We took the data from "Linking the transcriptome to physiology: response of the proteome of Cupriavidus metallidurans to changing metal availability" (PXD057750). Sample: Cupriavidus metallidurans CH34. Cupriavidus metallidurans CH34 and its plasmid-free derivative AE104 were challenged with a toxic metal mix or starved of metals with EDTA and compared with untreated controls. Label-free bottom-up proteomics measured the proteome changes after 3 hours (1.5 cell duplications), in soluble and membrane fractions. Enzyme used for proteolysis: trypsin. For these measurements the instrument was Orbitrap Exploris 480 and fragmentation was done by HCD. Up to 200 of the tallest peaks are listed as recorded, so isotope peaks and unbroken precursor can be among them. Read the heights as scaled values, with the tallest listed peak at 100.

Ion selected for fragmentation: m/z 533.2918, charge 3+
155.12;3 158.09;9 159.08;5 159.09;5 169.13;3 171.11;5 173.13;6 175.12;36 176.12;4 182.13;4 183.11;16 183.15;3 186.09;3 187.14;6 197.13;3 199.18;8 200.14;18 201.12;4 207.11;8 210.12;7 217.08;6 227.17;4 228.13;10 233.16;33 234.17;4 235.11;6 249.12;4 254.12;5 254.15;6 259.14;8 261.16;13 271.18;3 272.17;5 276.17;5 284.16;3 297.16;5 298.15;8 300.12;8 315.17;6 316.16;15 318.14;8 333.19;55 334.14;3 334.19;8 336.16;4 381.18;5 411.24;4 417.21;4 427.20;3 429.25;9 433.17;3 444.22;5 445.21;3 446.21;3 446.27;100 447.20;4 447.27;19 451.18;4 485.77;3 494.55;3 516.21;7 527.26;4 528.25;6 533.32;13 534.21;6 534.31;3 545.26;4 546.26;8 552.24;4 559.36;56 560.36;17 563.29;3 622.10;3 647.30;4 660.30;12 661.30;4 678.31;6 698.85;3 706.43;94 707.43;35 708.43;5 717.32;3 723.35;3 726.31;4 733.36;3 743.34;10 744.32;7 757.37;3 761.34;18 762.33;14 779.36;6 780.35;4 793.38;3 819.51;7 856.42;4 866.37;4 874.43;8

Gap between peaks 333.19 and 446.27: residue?
Spacing 113.08 -> leucine or isoleucine (L/I), residue mass 113.08.

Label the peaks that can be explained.
158.09 y1-NH3, 159.08 internal-GT, 171.11 internal-IG, 175.12 y1, 176.12 y1 iso1, 199.18 internal-II-CO, 200.14 a2, 207.11 internal-SF-CO, 210.12 b2-H2O, 217.08 internal-TD, 227.17 internal-II, 228.13 b2, 233.16 internal-IF-CO, 234.17 internal-IF-CO iso1, 235.11 internal-SF, 249.12 internal-FT, 259.14 y2-NH3, 261.16 internal-IF, 271.18 y5-H2O^2+, 276.17 y2, 297.16 b3-H2O, 315.17 b3, 316.16 y3-NH3, 333.19 y3, 334.19 y3 iso1, 336.16 internal-SFT, 429.25 y4-NH3, 444.22 b4-H2O, 445.21 b4-NH3, 446.27 y4, 447.27 y4 iso1, 451.18 internal-SFTD, 546.26 b5-NH3, 559.36 y5, 560.36 y5 iso1, 660.30 b6-H2O, 661.30 b6-H2O iso1, 678.31 b6, 706.43 y6, 707.43 y6 iso1, 708.43 y6 iso2, 761.34 b7-H2O, 762.33 b7-NH3, 779.36 b7, 819.51 y7, 874.43 b8-H2O

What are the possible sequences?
{"QVSFTDTIFIIGTR": "very high, 99%"}

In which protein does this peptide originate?
Glutamate and aspartate transporter subunit periplasmic-binding component of ABC superfamily (gltI, Q1LRE1), residues 120 to 133.